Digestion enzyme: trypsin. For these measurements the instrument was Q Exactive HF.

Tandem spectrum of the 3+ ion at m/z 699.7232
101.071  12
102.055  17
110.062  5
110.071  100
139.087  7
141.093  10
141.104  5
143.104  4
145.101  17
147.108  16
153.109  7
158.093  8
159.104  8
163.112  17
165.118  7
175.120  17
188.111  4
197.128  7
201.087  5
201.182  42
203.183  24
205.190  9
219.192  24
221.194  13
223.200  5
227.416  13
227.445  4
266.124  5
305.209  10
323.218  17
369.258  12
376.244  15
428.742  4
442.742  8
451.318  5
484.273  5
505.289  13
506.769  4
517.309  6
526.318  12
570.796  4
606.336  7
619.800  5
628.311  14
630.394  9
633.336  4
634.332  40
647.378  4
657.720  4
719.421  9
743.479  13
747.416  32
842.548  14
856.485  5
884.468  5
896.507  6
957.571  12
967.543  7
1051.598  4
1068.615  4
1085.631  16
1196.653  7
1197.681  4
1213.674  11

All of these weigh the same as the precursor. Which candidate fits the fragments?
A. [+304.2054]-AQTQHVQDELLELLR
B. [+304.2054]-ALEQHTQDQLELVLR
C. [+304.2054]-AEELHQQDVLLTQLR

Answer: C

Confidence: firm, 99%
Matched peaks: 101.071 -> Imm-Q, 102.055 -> Imm-E, 110.071 -> Imm-H, 158.093 -> y1-NH3+, 175.120 -> y1+, 266.124 -> HQ internal, 305.209 -> whole tag, 376.244 -> b1+, 442.742 -> b5++, 505.289 -> b2+, 506.769 -> b6++, 517.309 -> y4+, 570.796 -> b7++, 606.336 -> a3+, 619.800 -> b8-NH3++, 628.311 -> b8++, 630.394 -> y5+, 634.332 -> b3+, 719.421 -> a4+, 743.479 -> y6+, 747.416 -> b4+, 842.548 -> y7+, 856.485 -> a5+, 884.468 -> b5+, 957.571 -> y8+, 1068.615 -> y9-NH3+, 1085.631 -> y9+, 1196.653 -> y10-NH3+, 1213.674 -> y10+